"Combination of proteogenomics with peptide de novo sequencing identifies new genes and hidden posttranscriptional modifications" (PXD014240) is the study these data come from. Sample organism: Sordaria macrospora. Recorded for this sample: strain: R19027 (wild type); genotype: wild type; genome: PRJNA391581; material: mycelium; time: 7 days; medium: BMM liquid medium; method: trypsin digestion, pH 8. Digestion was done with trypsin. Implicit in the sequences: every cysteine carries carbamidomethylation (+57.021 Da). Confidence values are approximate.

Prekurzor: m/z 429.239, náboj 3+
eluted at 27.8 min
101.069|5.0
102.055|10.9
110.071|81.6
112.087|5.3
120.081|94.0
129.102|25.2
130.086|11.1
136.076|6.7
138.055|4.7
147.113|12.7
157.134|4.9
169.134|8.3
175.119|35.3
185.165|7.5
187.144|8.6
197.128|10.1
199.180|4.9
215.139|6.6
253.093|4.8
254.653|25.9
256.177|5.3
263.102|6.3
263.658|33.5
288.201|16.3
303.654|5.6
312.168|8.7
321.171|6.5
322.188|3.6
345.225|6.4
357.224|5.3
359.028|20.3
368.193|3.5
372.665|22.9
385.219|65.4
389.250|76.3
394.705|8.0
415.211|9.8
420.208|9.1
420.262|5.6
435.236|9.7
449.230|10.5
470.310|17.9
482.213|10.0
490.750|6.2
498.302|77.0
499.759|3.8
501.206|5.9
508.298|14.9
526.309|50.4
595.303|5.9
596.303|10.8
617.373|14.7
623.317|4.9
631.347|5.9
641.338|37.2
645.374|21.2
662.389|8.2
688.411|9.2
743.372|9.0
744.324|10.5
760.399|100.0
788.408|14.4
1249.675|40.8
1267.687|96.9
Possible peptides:
* RVEIFDHTIR, firm
Modifications: none
Molecular formula: C57H92N18O16
Monoisotopic mass: 1284.6939 Da
Cleavages seen: 8 of 9
Organism: Sordaria macrospora
Peak annotations:
  175.12 y1+
  288.20 y2+
  389.25 y3+
  526.31 y4+
  263.66 y4++
  641.34 y5+
  321.17 y5++
  788.41 y6+
  394.71 y6++
  256.18 b2+
  385.22 b3+
  498.30 b4+
  645.37 b5+
  760.40 b6+
  449.23 b7++
  499.76 b8++
  508.30 y4-H2O+
  254.65 y4-H2O++
  623.32 y5-H2O+
  312.17 y5-H2O++
  120.08 b2-NH3++
  368.19 b3-NH3+
  743.37 b6-NH3+
  490.75 b8-H2O++
  357.22 a3+
  470.31 a4+
  617.37 a5+
  187.14 internal TI-CO
  197.13 internal TI-H2O
  215.14 internal TI
  253.09 internal DH
  263.10 internal FD
  501.21 internal FDHT
  102.06 imm E
  110.07 imm H
  112.09 imm R-NH3